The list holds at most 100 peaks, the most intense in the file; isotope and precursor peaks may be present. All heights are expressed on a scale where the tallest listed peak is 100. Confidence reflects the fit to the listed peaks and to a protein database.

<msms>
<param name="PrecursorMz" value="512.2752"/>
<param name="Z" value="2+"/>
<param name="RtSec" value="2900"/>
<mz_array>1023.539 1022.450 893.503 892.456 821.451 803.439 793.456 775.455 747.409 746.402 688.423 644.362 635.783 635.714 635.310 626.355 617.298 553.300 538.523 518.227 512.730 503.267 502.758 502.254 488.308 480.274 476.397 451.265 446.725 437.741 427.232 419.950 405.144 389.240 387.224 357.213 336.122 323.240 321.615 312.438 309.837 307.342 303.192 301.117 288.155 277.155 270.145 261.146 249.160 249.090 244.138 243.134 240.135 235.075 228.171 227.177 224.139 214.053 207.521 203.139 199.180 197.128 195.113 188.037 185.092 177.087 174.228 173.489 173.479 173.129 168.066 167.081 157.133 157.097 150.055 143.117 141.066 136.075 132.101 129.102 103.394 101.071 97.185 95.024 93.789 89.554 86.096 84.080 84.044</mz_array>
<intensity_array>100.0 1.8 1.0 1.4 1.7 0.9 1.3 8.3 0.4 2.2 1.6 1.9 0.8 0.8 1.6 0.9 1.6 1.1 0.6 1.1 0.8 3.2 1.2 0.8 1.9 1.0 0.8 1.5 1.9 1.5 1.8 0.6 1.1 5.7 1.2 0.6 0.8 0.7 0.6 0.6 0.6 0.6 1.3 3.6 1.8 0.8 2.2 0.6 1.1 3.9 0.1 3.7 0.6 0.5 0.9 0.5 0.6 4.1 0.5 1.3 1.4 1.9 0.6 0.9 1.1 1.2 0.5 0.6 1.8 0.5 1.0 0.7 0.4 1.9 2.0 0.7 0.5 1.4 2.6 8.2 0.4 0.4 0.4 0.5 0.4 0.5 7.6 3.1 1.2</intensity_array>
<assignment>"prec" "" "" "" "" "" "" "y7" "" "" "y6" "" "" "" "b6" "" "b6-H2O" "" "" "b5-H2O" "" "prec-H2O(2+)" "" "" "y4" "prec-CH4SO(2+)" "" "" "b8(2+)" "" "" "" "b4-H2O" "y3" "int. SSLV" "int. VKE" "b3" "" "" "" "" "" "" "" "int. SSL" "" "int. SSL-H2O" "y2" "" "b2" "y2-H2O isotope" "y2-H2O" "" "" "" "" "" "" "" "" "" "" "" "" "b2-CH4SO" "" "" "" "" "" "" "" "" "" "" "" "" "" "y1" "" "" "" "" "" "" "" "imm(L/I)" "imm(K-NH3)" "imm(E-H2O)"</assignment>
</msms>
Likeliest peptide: TM(ox)SSLVKEL
Estimated confidence: confident
Other possibilities: none in contention
Elemental formula: C43H78N10O16S
Calculated monoisotopic mass: 1022.5318 Da
Intensity explained: 69%
Backbone bonds with an ion: 6 of 8

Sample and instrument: The biological source of the sample is Homo sapiens. Prep note: protease digestion skipped. MS used: Orbitrap Fusion.